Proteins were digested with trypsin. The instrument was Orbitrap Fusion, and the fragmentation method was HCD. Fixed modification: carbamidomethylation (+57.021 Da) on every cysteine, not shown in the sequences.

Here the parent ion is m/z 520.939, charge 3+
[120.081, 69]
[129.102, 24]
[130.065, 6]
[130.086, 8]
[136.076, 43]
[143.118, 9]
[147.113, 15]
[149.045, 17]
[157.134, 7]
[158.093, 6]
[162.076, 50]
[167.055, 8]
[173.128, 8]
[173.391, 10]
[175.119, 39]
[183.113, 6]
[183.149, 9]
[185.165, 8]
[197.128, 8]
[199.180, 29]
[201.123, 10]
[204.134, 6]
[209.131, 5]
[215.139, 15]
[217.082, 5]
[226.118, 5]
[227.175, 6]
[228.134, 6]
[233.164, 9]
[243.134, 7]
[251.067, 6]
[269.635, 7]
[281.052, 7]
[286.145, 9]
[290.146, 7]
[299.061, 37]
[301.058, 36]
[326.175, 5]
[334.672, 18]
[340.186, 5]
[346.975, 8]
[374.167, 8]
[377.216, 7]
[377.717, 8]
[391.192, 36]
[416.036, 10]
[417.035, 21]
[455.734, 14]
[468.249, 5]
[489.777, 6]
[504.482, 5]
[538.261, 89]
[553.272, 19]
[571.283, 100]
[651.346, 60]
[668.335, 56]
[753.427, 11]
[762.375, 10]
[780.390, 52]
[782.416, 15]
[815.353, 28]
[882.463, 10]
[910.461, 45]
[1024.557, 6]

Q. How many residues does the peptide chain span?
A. Length: 13 residues.

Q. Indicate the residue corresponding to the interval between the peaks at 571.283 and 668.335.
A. Delta = 97.052; match: proline (P) (residue mass 97.053).

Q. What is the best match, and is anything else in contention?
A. IREGDPLEIFTDR - 99%

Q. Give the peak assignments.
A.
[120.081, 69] immonium F
[129.102, 24] ?
[130.065, 6] ?
[130.086, 8] ?
[136.076, 43] ?
[143.118, 9] ?
[147.113, 15] ?
[149.045, 17] ?
[157.134, 7] ?
[158.093, 6] y1-NH3
[162.076, 50] ?
[167.055, 8] ?
[173.128, 8] ?
[173.391, 10] ?
[175.119, 39] y1
[183.113, 6] ?
[183.149, 9] ?
[185.165, 8] ?
[197.128, 8] ?
[199.180, 29] ?
[201.123, 10] ?
[204.134, 6] ?
[209.131, 5] ?
[215.139, 15] int. LE-CO
[217.082, 5] int. TD
[226.118, 5] ?
[227.175, 6] ?
[228.134, 6] ?
[233.164, 9] ?
[243.134, 7] int. LE
[251.067, 6] ?
[269.635, 7] y4²⁺
[281.052, 7] ?
[286.145, 9] b5²⁺
[290.146, 7] y2
[299.061, 37] ?
[301.058, 36] ?
[326.175, 5] y5²⁺
[334.672, 18] b6²⁺
[340.186, 5] int. PLE
[346.975, 8] ?
[374.167, 8] y3-NH3
[377.216, 7] ?
[377.717, 8] ?
[391.192, 36] y3
[416.036, 10] ?
[417.035, 21] ?
[455.734, 14] b8²⁺
[468.249, 5] ?
[489.777, 6] ?
[504.482, 5] ?
[538.261, 89] y4
[553.272, 19] ?
[571.283, 100] b5
[651.346, 60] y5
[668.335, 56] b6
[753.427, 11] ?
[762.375, 10] y6-H2O
[780.390, 52] y6
[782.416, 15] ?
[815.353, 28] ?
[882.463, 10] a8
[910.461, 45] b8
[1024.557, 6] ?

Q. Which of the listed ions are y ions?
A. y1, y2, y3, y4, y5 and y6.

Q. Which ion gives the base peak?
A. m/z 571.283 is due to b5, that is, the first 5 residues (IREGD), charge 1+.

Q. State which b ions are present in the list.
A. b5, b6 and b8.